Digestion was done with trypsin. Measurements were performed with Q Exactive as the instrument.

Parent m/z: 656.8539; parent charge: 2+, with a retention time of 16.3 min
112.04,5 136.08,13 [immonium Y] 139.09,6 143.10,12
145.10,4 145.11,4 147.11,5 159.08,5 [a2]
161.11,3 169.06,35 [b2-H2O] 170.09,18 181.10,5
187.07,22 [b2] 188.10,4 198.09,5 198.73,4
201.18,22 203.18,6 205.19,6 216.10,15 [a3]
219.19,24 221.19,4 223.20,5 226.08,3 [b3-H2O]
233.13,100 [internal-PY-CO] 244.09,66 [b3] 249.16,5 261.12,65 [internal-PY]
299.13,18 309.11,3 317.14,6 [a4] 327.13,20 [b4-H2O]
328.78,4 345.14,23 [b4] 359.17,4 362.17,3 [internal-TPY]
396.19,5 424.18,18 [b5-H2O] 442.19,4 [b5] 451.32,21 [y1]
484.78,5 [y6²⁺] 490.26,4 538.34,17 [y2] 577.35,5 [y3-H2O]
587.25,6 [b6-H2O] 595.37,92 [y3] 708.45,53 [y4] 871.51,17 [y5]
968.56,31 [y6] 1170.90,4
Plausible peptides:
  (ac)-SGGTPYIGSK(itraq8) (99%)
Modifications: acetylation on the N-terminus and an iTRAQ 8-plex tag on K10
Formula: C51[13C]7H93N14[15N]O19
Calculated monoisotopic mass: 1311.6977 Da
Bond coverage: 8 of 9
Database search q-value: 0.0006
Measured neutral mass: 1311.693 Da
Stretches of unproven order: S1-G2